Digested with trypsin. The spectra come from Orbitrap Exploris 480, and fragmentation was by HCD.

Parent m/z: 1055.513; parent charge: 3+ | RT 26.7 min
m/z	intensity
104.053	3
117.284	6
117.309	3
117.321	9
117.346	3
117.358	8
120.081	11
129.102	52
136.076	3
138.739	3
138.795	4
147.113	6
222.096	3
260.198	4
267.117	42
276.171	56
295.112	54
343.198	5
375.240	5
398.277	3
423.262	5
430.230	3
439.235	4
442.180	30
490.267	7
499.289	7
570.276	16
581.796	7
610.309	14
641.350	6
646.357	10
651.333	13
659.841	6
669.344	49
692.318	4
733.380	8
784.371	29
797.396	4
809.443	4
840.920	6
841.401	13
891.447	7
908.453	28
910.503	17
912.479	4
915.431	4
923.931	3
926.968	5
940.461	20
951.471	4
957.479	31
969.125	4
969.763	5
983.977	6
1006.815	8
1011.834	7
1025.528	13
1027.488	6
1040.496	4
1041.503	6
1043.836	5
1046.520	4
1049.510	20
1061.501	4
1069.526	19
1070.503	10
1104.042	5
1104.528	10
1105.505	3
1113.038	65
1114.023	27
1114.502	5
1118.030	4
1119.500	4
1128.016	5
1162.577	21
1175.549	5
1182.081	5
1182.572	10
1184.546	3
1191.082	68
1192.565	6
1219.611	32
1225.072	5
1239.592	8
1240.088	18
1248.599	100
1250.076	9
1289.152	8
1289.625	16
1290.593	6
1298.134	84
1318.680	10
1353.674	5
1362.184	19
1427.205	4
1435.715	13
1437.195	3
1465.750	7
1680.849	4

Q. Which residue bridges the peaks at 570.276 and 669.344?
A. The distance between the peaks is 99.068, which fits the residue mass of valine (V), 99.068.

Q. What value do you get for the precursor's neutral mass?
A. By the relation M = (m/z − 1.00728) × 3, M is 3163.517 Da.

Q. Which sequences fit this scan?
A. MYFKVDGVSGNNATSQFVGHDTTREYLK, very high, 99%

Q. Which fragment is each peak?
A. y1 147.113; y2 260.198; y3 423.262; y7 910.503; y8 1025.528; y9 1162.577; y9++ 581.796; y10 1219.611; y10++ 610.309; y11 1318.680; y11++ 659.841; y12 1465.750; y12++ 733.380; y13++ 797.396; y14 1680.849; y14++ 840.920; y15++ 891.447; y16++ 926.968; y17++ 983.977; y19++ 1069.526; y20++ 1113.038; y22++ 1191.082; y23++ 1248.599; y24++ 1298.134; y25++ 1362.184; y25+++ 908.453; y26++ 1435.715; y26+++ 957.479; y27+++ 1011.834; b2 295.112; b3 442.180; b4 570.276; b5 669.344; b6 784.371; b7 841.401; b8 940.461; b9 1027.488; b13++ 692.318; b17++ 923.931; b20++ 1070.503; b21++ 1128.016; y1-H2O 129.102; y20-H2O++ 1104.042; y20-NH3++ 1104.528; y22-H2O++ 1182.081; y22-NH3++ 1182.572; y23-H2O++ 1239.592; y23-NH3++ 1240.088; y24-NH3++ 1289.625; y25-NH3++ 1353.674; y26-NH3++ 1427.205; b5-H2O 651.333; b20-H2O++ 1061.501; b21-NH3++ 1119.500; a2 267.117; a5 641.350; parent-H2O+++ 1049.510; int. FK 276.171; int. KVD 343.198; int. FKV 375.240; int. YFK 439.235; int. FKVD 490.267; Imm-M 104.053; Imm-F 120.081; Imm-Y 136.076